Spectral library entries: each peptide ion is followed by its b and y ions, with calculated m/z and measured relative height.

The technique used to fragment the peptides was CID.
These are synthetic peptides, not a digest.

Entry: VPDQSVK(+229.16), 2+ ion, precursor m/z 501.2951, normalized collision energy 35
• mass_to_charge 197.128 | int 0.02 | assignment b2
• mass_to_charge 312.155 | int 0.06 | assignment b3
• mass_to_charge 345.721 | int 0.03 | assignment y4^2
• mass_to_charge 376.276 | int 0.41 | assignment y1
• mass_to_charge 440.214 | int 0.08 | assignment b4
• mass_to_charge 451.761 | int 1.00 | assignment y6^2
• mass_to_charge 475.344 | int 0.23 | assignment y2
• mass_to_charge 527.246 | int 0.08 | assignment b5
• mass_to_charge 562.376 | int 0.33 | assignment y3
• mass_to_charge 626.314 | int 0.07 | assignment b6
• mass_to_charge 690.435 | int 0.11 | assignment y4
• mass_to_charge 805.462 | int 0.16 | assignment y5
• mass_to_charge 902.514 | int 0.01 | assignment y6

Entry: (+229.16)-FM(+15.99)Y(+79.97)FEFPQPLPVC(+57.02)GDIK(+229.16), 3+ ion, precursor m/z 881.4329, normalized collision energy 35
• mass_to_charge 376.276 | int 0.12 | assignment y1
• mass_to_charge 377.239 | int 0.03 | assignment b1
• mass_to_charge 411.223 | int 0.01 | assignment y5^2
• mass_to_charge 460.757 | int 0.01 | assignment y6^2
• mass_to_charge 489.360 | int 0.07 | assignment y2
• mass_to_charge 509.284 | int 0.38 | assignment y7^2
• mass_to_charge 524.274 | int 0.03 | assignment b2
• mass_to_charge 565.826 | int 0.01 | assignment y8^2
• mass_to_charge 604.387 | int 0.03 | assignment y3
• mass_to_charge 614.352 | int 0.50 | assignment y9^2
• mass_to_charge 661.408 | int 0.08 | assignment y4
• mass_to_charge 678.381 | int 0.02 | assignment y10^2
• mass_to_charge 726.908 | int 1.00 | assignment y11^2
• mass_to_charge 767.304 | int 0.06 | assignment b3
• mass_to_charge 800.442 | int 0.20 | assignment y12^2
• mass_to_charge 821.439 | int 0.17 | assignment y5
• mass_to_charge 864.963 | int 0.08 | assignment y13^2
• mass_to_charge 914.372 | int 0.02 | assignment b4
• mass_to_charge 920.507 | int 0.04 | assignment y6
• mass_to_charge 938.497 | int 0.01 | assignment y14^2
• mass_to_charge 1017.560 | int 0.56 | assignment y7
• mass_to_charge 1043.415 | int 0.11 | assignment b5
• mass_to_charge 1130.644 | int 0.03 | assignment y8
• mass_to_charge 1190.483 | int 0.69 | assignment b6
• mass_to_charge 1227.697 | int 0.16 | assignment y9
• mass_to_charge 1287.536 | int 0.01 | assignment b7
• mass_to_charge 1415.594 | int 0.23 | assignment b8
• mass_to_charge 1625.731 | int 0.09 | assignment b10

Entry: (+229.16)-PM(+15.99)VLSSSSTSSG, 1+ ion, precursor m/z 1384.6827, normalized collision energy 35
• mass_to_charge 474.258 | int 0.13 | assignment b2
• mass_to_charge 573.327 | int 0.25 | assignment b3
• mass_to_charge 612.247 | int 0.03 | assignment y7
• mass_to_charge 686.411 | int 0.87 | assignment b4
• mass_to_charge 699.279 | int 0.01 | assignment y8
• mass_to_charge 773.443 | int 0.68 | assignment b5
• mass_to_charge 812.363 | int 0.03 | assignment y9
• mass_to_charge 860.475 | int 0.55 | assignment b6
• mass_to_charge 911.432 | int 0.05 | assignment y10
• mass_to_charge 947.507 | int 0.39 | assignment b7
• mass_to_charge 1034.539 | int 0.51 | assignment b8
• mass_to_charge 1058.467 | int 0.05 | assignment y11
• mass_to_charge 1135.587 | int 0.84 | assignment b9
• mass_to_charge 1222.619 | int 1.00 | assignment b10
• mass_to_charge 1309.651 | int 0.84 | assignment b11

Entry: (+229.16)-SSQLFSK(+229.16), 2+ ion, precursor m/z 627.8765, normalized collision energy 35
• mass_to_charge 317.202 | int 0.19 | assignment b1
• mass_to_charge 376.276 | int 0.57 | assignment y1
• mass_to_charge 404.234 | int 0.19 | assignment b2
• mass_to_charge 463.308 | int 0.54 | assignment y2
• mass_to_charge 469.779 | int 0.03 | assignment y6^2
• mass_to_charge 532.293 | int 0.58 | assignment b3
• mass_to_charge 610.376 | int 1.00 | assignment y3
• mass_to_charge 645.377 | int 0.45 | assignment b4
• mass_to_charge 723.460 | int 0.41 | assignment y4
• mass_to_charge 792.445 | int 0.37 | assignment b5
• mass_to_charge 851.519 | int 0.20 | assignment y5
• mass_to_charge 879.477 | int 0.20 | assignment b6
• mass_to_charge 938.551 | int 0.33 | assignment y6

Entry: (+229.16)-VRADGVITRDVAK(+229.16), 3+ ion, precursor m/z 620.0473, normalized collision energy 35
• mass_to_charge 329.239 | int 0.06 | assignment b1
• mass_to_charge 336.206 | int 0.04 | assignment b4^2
• mass_to_charge 364.716 | int 0.03 | assignment b5^2
• mass_to_charge 376.276 | int 0.17 | assignment y1
• mass_to_charge 409.258 | int 0.01 | assignment y5^2
• mass_to_charge 414.250 | int 0.02 | assignment b6^2
• mass_to_charge 447.313 | int 0.19 | assignment y2
• mass_to_charge 459.782 | int 0.02 | assignment y6^2
• mass_to_charge 470.793 | int 0.03 | assignment b7^2
• mass_to_charge 485.340 | int 0.03 | assignment b2
• mass_to_charge 516.324 | int 0.03 | assignment y7^2
• mass_to_charge 521.316 | int 0.03 | assignment b8^2
• mass_to_charge 546.381 | int 0.18 | assignment y3
• mass_to_charge 556.377 | int 0.07 | assignment b3
• mass_to_charge 594.369 | int 1.00 | assignment y9^2
• mass_to_charge 599.367 | int 0.33 | assignment b9^2
• mass_to_charge 651.883 | int 0.03 | assignment y10^2
• mass_to_charge 656.880 | int 0.25 | assignment b10^2
• mass_to_charge 661.408 | int 0.17 | assignment y4
• mass_to_charge 671.404 | int 0.42 | assignment b4
• mass_to_charge 687.401 | int 0.06 | assignment y11^2
• mass_to_charge 706.415 | int 0.09 | assignment b11^2
• mass_to_charge 728.425 | int 0.02 | assignment b5
• mass_to_charge 741.933 | int 0.07 | assignment b12^2
• mass_to_charge 765.452 | int 0.06 | assignment y12^2
• mass_to_charge 827.494 | int 0.04 | assignment b6
• mass_to_charge 940.578 | int 0.03 | assignment b7
• mass_to_charge 1031.641 | int 0.03 | assignment y7
• mass_to_charge 1187.731 | int 0.01 | assignment y9

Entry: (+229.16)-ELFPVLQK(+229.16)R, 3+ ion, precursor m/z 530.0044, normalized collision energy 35
• mass_to_charge 175.119 | int 0.04 | assignment y1
• mass_to_charge 330.721 | int 0.04 | assignment y3^2
• mass_to_charge 359.213 | int 0.09 | assignment b1
• mass_to_charge 387.263 | int 0.03 | assignment y4^2
• mass_to_charge 472.297 | int 0.14 | assignment b2
• mass_to_charge 485.324 | int 0.15 | assignment y6^2
• mass_to_charge 558.858 | int 0.07 | assignment y7^2
• mass_to_charge 615.400 | int 0.24 | assignment y8^2
• mass_to_charge 619.365 | int 0.36 | assignment b3
• mass_to_charge 660.435 | int 0.02 | assignment y3
• mass_to_charge 707.447 | int 0.26 | assignment b8^2
• mass_to_charge 716.418 | int 1.00 | assignment b4
• mass_to_charge 773.519 | int 0.02 | assignment y4
• mass_to_charge 815.486 | int 0.15 | assignment b5
• mass_to_charge 872.588 | int 0.01 | assignment y5
• mass_to_charge 928.570 | int 0.03 | assignment b6
• mass_to_charge 969.641 | int 0.06 | assignment y6
• mass_to_charge 1056.629 | int 0.01 | assignment b7

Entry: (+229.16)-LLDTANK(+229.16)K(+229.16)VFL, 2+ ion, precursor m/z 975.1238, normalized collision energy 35
• mass_to_charge 343.254 | int 0.09 | assignment b1
• mass_to_charge 456.338 | int 0.08 | assignment b2
• mass_to_charge 546.881 | int 0.02 | assignment y5^2
• mass_to_charge 571.365 | int 0.48 | assignment b3
• mass_to_charge 603.902 | int 0.03 | assignment y6^2
• mass_to_charge 607.879 | int 0.02 | assignment b7^2
• mass_to_charge 639.421 | int 0.02 | assignment y7^2
• mass_to_charge 672.413 | int 0.07 | assignment b4
• mass_to_charge 689.945 | int 0.75 | assignment y8^2
• mass_to_charge 735.497 | int 0.07 | assignment y4
• mass_to_charge 743.450 | int 0.07 | assignment b5
• mass_to_charge 747.458 | int 0.07 | assignment y9^2
• mass_to_charge 786.508 | int 0.53 | assignment b8^2
• mass_to_charge 804.000 | int 0.11 | assignment y10^2
• mass_to_charge 836.042 | int 1.00 | assignment b9^2
• mass_to_charge 857.493 | int 0.05 | assignment b6
• mass_to_charge 909.576 | int 0.72 | assignment b10^2
• mass_to_charge 1092.755 | int 0.07 | assignment y5
• mass_to_charge 1206.797 | int 0.10 | assignment y6
• mass_to_charge 1214.751 | int 0.07 | assignment b7
• mass_to_charge 1277.835 | int 0.07 | assignment y7
• mass_to_charge 1378.882 | int 0.43 | assignment y8
• mass_to_charge 1493.909 | int 0.11 | assignment y9
• mass_to_charge 1606.993 | int 0.08 | assignment y10